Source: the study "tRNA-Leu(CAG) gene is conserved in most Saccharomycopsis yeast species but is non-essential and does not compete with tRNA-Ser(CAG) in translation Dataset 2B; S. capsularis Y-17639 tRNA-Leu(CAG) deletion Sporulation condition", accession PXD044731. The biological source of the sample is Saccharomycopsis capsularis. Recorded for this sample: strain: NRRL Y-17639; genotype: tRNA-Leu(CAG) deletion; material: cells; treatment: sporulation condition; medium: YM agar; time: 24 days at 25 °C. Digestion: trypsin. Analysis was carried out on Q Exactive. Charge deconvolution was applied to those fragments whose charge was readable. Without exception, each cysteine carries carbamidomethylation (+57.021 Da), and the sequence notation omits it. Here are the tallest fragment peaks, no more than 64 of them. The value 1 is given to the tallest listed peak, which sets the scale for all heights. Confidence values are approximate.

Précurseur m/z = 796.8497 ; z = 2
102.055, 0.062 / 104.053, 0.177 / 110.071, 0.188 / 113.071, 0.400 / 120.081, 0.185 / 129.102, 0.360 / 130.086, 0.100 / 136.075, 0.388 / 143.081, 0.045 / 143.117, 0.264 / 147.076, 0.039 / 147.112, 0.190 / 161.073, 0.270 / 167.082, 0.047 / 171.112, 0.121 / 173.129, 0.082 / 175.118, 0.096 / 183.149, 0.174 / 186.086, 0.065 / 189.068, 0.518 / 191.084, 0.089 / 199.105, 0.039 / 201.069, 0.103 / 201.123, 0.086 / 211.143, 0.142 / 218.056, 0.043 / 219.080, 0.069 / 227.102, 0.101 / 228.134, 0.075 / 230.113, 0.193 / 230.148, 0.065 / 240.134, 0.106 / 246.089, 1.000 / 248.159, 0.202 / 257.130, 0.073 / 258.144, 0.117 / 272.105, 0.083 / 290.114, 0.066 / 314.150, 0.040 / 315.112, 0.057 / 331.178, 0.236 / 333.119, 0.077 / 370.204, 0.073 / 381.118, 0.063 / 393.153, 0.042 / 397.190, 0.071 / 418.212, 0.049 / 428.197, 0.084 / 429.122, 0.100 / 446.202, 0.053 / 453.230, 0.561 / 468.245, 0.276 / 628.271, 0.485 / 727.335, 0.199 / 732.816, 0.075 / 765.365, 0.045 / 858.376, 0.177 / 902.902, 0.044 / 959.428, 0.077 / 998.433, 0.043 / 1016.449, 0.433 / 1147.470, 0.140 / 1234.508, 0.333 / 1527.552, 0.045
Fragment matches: 246.089 [b3], 189.068 [b2], 628.271 [y5], 1016.449 [y9], 136.075 [Y immonium], 129.102 [y1-H2O], 468.245 [y4], 161.073 [a2], 143.117 [internal GL-CO], 248.159 [y2], 727.335 [y6], 147.112 [y1], 104.053 [M immonium], 858.376 [y7], 171.112 [internal GL], 258.144 [internal GLS], 240.134 [internal GLS-H2O], 201.069 [internal SM-H2O], 130.086 [y1-NH3], 191.084 [internal SM-CO], 201.123 [internal LS], 428.197 [b5-H2O], 272.105 [internal MGT-H2O], 173.129 [internal LS-CO], 959.428 [y8], 219.080 [internal SM], 290.114 [internal MGT], 230.148 [y2-H2O], 381.118 [internal CGY], 446.202 [b5], 418.212 [a5], 998.433 [y9-H2O], 218.056 [internal CG]
Peptide matches:
1) GMGLSMGTMVCGYTK (confidence 0.99)
PTMs: only the fixed ones
Formula: C65H109N17O21S4
Theoretical neutral mass: 1591.6867 Da
Explained intensity: 62%
Cleavages seen: 11 of 14
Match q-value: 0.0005